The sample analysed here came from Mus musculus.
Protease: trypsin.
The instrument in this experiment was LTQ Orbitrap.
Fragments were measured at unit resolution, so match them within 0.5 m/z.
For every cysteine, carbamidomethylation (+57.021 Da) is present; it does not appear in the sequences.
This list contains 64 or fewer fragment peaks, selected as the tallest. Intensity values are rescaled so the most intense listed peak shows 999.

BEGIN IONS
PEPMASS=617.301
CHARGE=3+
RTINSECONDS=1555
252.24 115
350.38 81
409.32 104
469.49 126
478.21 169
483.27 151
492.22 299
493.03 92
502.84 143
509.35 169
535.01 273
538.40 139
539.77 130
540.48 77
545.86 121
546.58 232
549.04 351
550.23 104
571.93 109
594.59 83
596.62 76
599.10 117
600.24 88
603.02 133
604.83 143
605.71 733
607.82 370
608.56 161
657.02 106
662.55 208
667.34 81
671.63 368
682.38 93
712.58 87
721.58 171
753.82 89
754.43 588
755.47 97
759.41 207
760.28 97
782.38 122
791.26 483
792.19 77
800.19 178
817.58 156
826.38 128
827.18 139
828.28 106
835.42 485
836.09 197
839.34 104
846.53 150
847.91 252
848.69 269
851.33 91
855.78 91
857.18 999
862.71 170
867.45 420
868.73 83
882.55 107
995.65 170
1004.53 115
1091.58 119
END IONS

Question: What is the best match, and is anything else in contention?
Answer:
- HNQELHSHLSEEIDR(+6) - firm

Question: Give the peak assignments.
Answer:
mz,ion
252.24,b2
409.32,y3
492.22,b8^2+ or b4-17
502.84,y8^2+
509.35,b4
538.40,y4
546.58,y9^2+
549.04,b9^2+
571.93,y14^3+
657.02,b11^2+
667.34,y5
671.63,y11^2+
721.58,b12^2+
754.43,y6
755.47,y6 isotope
759.41,b6
760.28,b6 isotope
800.19,y13^2+
835.42,b14^2+
846.53,b7
857.18,y14^2+
867.45,y7
1004.53,y8
1091.58,y9